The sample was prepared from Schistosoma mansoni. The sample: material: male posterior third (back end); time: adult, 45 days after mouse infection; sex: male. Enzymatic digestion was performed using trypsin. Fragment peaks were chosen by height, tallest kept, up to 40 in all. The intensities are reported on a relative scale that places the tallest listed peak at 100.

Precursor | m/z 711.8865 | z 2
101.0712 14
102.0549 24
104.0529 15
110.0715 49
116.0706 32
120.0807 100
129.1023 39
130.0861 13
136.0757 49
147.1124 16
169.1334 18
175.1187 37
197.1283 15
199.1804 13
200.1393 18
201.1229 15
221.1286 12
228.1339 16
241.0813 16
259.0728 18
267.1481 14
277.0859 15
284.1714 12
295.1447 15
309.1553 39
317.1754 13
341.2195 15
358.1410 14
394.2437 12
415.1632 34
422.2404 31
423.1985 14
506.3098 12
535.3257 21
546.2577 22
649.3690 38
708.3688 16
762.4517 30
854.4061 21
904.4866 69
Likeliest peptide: EM[+15.9949]VGLPPNLLNLP
Probability correct: 0.90
Mods: oxidation on M2; Calculated mass: 1421.7588 Da; Precursor mass error: -0.3 ppm; Explained intensity: 20%; Bond coverage: 4 of 12; Protein match: Short chain dehydrogenase,putative (A0A3Q0KIE2)
Annotation:
101.0712 14 n/a
102.0549 24 a1+
104.0529 15 imm M
110.0715 49 n/a
116.0706 32 y1+
120.0807 100 n/a
129.1023 39 n/a
130.0861 13 n/a
136.0757 49 n/a
147.1124 16 n/a
169.1334 18 n/a
175.1187 37 n/a
197.1283 15 n/a
199.1804 13 n/a
200.1393 18 n/a
201.1229 15 n/a
221.1286 12 n/a
228.1339 16 n/a
241.0813 16 n/a
259.0728 18 b2-H2O+
267.1481 14 n/a
277.0859 15 b2+
284.1714 12 n/a
295.1447 15 n/a
309.1553 39 n/a
317.1754 13 n/a
341.2195 15 n/a
358.1410 14 b3-H2O+
394.2437 12 n/a
415.1632 34 b4-H2O+
422.2404 31 n/a
423.1985 14 n/a
506.3098 12 n/a
535.3257 21 n/a
546.2577 22 b5+
649.3690 38 n/a
708.3688 16 n/a
762.4517 30 n/a
854.4061 21 b8+
904.4866 69 n/a